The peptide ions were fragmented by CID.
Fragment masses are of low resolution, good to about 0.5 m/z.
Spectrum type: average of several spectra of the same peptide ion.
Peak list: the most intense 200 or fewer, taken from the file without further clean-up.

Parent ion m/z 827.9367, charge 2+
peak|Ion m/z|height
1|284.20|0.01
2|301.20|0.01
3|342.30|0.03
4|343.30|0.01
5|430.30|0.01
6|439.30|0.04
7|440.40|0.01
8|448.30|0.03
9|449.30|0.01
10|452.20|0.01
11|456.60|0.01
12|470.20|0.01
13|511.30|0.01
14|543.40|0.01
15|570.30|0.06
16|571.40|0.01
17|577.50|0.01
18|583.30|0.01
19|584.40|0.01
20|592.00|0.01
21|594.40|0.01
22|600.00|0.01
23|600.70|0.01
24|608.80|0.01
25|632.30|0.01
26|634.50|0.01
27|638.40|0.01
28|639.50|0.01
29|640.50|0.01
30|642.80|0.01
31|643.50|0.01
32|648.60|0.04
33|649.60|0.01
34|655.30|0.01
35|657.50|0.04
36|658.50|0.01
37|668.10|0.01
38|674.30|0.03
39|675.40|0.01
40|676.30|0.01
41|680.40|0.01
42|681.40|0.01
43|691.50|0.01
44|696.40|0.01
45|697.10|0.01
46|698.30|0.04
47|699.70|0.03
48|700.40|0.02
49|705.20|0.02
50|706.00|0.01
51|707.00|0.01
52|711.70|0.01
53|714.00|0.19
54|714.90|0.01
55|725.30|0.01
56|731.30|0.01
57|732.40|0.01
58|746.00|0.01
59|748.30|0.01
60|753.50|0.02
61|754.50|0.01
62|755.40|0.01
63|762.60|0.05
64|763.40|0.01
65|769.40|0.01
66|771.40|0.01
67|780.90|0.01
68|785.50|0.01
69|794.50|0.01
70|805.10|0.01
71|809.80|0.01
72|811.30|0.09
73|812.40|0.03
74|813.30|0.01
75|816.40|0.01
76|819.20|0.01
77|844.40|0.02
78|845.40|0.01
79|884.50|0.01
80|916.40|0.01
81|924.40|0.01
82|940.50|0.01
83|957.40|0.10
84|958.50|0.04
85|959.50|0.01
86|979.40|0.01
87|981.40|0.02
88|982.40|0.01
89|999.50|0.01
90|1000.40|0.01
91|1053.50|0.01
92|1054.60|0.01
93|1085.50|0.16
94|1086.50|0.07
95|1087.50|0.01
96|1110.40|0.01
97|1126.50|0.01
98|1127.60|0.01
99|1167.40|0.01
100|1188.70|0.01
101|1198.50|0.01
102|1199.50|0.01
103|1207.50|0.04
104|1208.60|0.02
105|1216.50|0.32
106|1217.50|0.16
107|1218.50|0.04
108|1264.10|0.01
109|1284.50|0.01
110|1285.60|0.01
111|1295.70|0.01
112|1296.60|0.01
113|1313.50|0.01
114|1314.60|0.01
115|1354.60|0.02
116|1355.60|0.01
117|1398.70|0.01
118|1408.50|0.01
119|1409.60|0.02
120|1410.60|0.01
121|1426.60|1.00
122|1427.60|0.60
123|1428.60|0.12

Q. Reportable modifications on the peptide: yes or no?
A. Modifications to report: none.

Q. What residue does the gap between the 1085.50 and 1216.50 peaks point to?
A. Delta = 131.00; match: methionine (M) (residue mass 131.04).

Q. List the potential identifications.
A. YHFPEGLLQMPIPL - firm

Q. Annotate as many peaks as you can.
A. 1426.60 [b12], 1427.60 [b12 M+1], 1216.50 [b10], 714.00 [b12++], 1085.50 [b9], 1217.50 [b10 M+1], 957.40 [b8], 811.30 [y7], 1086.50 [b9 M+1], 570.30 [y5], 762.60 [b13++], 698.30 [y6], 439.30 [y4], 1207.50 [y11], 657.50 [b11++], 958.50 [b8 M+1], 448.30 [b3], 812.40 [y7 M+1], 674.30 [b5], 342.30 [y3], 844.40 [b7], 981.40 [y9], 1208.60 [y11 M+1], 571.40 [y5 M+1], 845.40 [b7 M+1], 675.40 [b5 M+1], 982.40 [y9 M+1], 440.40 [y4 M+1], 449.30 [b3 M+1]

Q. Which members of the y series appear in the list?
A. y3, y4, y5, y6, y7, y9 and y11.

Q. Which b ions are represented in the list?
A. b3, b5, b7, b8, b9, b10, b11, b12 and b13.

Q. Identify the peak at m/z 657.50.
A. The peak at m/z 657.50 comes from b11++, that is, the first 11 residues (YHFPEGLLQMP), charge 2+.